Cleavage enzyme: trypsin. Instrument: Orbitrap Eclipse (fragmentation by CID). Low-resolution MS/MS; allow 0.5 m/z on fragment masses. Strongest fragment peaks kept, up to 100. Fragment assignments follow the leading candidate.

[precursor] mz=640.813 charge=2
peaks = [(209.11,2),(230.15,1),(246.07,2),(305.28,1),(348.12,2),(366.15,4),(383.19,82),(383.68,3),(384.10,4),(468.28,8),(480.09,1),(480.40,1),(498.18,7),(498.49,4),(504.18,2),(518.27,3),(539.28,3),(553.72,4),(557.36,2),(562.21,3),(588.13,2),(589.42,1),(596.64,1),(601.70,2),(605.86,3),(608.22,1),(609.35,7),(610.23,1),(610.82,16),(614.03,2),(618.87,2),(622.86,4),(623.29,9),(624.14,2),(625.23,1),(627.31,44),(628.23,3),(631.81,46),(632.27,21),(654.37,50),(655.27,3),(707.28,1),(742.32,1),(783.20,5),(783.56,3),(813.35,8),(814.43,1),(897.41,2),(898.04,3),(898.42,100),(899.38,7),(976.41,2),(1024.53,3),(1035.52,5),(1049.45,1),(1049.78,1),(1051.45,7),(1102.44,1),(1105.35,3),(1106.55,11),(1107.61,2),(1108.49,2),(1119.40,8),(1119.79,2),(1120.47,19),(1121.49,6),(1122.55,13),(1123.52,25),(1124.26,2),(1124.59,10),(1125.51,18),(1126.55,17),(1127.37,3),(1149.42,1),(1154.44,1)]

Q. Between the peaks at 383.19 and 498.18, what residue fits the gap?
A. The step is 114.99; aspartate (D) has residue mass 115.03 and matches it.

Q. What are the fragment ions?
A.
  383.19 y3 +HAR
  498.18 y4 +D
  627.31 y5 +E
  813.35 y7 +AD
  468.28 b1 +[+304.2071]-Y
  539.28 b2 +A
  654.37 b3 +D
  898.42 b5 +ED
  1035.52 b6 +H
  1106.55 b7 +A
  366.15 y3-NH3
  609.35 y5-H2O
  631.81 prec-H2O²⁺
  628.23 y5 13C
  655.27 b3 13C
  814.43 y7 13C
  899.38 b5 13C
  1107.61 b7 13C

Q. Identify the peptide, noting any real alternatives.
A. [+304.2071]-YADEDHAR [high]

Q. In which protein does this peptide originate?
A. Chaperone protein DnaK (dnaK, A0A291QBS4), residues 493 to 500.

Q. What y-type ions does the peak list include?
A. y3, y4, y5 and y7.